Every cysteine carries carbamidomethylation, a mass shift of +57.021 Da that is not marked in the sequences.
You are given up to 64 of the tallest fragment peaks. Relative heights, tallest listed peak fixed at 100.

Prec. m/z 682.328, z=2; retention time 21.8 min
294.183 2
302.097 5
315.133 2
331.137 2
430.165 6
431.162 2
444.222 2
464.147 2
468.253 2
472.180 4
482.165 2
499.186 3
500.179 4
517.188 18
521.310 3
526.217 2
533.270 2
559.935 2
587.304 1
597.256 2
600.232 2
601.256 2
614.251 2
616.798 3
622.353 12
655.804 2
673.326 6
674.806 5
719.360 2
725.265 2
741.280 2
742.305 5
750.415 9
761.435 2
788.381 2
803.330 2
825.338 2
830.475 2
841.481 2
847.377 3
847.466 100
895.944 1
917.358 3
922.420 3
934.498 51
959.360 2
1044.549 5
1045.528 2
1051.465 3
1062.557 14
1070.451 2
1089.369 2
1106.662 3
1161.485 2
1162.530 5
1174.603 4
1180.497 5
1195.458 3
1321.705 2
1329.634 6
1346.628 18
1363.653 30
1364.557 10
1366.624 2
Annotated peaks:
294.18,y2
521.31,y4
622.35,y5
750.42,y7
847.47,y8
934.50,y9
1062.56,y10
302.10,b3
430.17,b4
517.19,b5
614.25,b6
742.31,b8
1044.55,y10-H2O
1045.53,y10-NH3
587.30,y11-H2O 2+
499.19,b5-H2O
725.27,b8-NH3
825.34,b9-H2O
673.33,precursor-H2O 2+
1363.65,precursor
Peptide: DGEQSPGATLNFK
Posterior probability: 0.99
Other candidates: nothing close
Modified residues: none
Explained intensity: 68%
Protein: 2-isopropylmalate synthase (AM587_10016888, W2GKT1)
Residues: 43-55
Protein's organism: Phytophthora nicotianae
Observed mass: 1362.641 Da
Residues the ladder does not order: D1-E3, G7-A8, L10-N11, F12-K13

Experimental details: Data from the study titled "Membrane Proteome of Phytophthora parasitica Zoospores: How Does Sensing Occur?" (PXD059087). Species: Phytophthora nicotianae. Flagella and cell bodies separated, membrane proteins enriched (Mem-PER kit), SDS-PAGE gel bands trypsin-digested, C18 desalted; nanoElute C18 Aurora column, timsTOF Pro, positive DDA-PASEF, PEAKS label-free quantification. The sample: material: zoospore cell body membrane fraction; time: zoospore stage; medium: V8 liquid medium, then 2% water agar for 7 days, zoospores released in water; extract: membrane-enriched (Mem-PER), SDS-PAGE gel band in-gel tryptic digest. Enzymatic digestion was performed using trypsin. Acquired on timsTOF Pro.